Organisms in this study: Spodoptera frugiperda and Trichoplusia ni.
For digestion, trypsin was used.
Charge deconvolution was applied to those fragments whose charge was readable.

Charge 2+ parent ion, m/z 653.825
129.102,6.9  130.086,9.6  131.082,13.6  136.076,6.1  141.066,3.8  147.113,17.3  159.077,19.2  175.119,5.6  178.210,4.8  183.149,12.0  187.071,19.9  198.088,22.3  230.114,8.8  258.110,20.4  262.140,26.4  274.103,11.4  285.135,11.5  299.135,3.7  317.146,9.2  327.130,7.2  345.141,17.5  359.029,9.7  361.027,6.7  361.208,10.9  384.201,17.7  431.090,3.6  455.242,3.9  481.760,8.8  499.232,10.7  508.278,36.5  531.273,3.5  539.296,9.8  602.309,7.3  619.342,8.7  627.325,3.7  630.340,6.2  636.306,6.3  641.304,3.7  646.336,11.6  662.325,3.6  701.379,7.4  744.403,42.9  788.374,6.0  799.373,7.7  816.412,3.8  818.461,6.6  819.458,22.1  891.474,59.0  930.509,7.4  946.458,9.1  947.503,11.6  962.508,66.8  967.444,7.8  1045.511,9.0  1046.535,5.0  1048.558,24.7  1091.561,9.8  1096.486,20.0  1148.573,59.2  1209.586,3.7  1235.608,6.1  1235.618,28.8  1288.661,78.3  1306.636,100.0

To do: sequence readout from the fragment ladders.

The neutral mass of the precursor (m/z 653.825, 2+) is 1305.635 Da.

With water plus a proton (19.018) as the starting point, the y ladder from the C-terminus reads:
y1 147.113: +128.095 = K
y2 262.140: +115.027 = D
y3 361.208: +99.068 = V
y4 508.278: +147.070 = F
y6 744.403: +236.125 = a gap consistent with H + V
y7 891.474: +147.071 = F
y8 962.508: +71.034 = A
y9 1091.561: +129.053 = E
y10 1148.573: +57.012 = G
y11 1235.608: +87.035 = S
From the last y ion up to MH+: 71.03 = A

b fragments, read from the N-terminus, starting with one proton (1.007):
b2 159.077: +158.070 = a gap consistent with A + S, or G + T
b? 345.141: +186.064 = a gap consistent with W, or A + D, or E + G
b? 799.373: +454.232 = an unresolved gap
b? 1045.511: +246.138 = a gap consistent with F + V
The last b ion falls 243.12 short of MH+ minus water, which corresponds to a gap consistent with D + K, or R + S

Together the steps give ASGEAF[236.125 Da]FVDK, with each open stretch written as its mass.

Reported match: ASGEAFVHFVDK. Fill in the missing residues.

- VH: calculated 236.127, observed 236.125
The peptide's calculated mass is 1305.635 Da.

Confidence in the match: 0.99
Interpreted peaks:
mz,ion
962.508,y(8)
1148.573,y(10)
891.474,y(7)
744.403,y(6)
508.278,y(4)
262.140,y(2)
198.088,b(3)-H2O
258.110,int(GEA)
187.071,int(GE)
159.077,b(2)
384.201,int(FVH)
345.141,b(4)
147.113,y(1)
131.082,a(2)
285.135,int(HF)
274.103,int(SGE)
361.208,y(3)
499.232,int(HFVD)
1091.561,y(9)
130.086,y(1)-NH3
317.146,a(4)
1045.511,b(10)
481.760,y(8)++
799.373,b(8)
327.130,b(4)-H2O
129.102,y(1)-H2O
1235.608,y(11)
455.242,int(AFVH)
141.066,b(2)-H2O
627.325,y(5)-H2O
531.273,int(FVHF)